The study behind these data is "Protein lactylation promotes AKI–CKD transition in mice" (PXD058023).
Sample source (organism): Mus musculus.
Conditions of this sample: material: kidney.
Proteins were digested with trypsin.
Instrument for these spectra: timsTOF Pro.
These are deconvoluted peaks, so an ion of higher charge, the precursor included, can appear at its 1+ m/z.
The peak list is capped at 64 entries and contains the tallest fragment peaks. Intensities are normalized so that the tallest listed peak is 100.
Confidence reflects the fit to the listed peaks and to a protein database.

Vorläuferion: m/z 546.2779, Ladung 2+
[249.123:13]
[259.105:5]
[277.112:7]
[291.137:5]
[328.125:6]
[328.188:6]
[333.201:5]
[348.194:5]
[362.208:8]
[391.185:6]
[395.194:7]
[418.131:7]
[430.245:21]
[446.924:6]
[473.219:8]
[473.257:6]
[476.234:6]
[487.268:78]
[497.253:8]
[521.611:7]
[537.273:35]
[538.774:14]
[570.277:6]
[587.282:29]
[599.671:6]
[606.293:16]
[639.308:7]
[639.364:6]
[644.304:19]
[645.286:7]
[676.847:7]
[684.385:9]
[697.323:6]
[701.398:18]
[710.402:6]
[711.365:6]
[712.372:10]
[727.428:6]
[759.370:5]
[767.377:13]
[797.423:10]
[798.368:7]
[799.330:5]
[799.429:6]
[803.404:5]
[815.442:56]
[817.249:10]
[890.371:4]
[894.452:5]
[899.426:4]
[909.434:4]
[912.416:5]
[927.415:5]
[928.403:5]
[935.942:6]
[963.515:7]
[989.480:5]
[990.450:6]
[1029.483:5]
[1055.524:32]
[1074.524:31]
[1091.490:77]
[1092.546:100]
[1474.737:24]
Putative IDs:
- EFNK[hydroxyisobutyryl]GPWK	fairly high
Calculated monoisotopic mass: 1090.5447 Da | Intensity explained: 33% | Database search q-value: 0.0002 | From protein: DNA damage-binding protein 1 (Ddb1, Q3U1J4) | Order not shown by the fragments: E1-F2, W7-K8
Assignments:
a2: 249.123
b2-H2O: 259.105
y3: 430.245
y4: 487.268
prec-H2O(2+): 537.273
b4-H2O: 587.282
b5-H2O: 644.304
b5-NH3: 645.286
y5: 701.398
b6: 759.370
y6: 815.442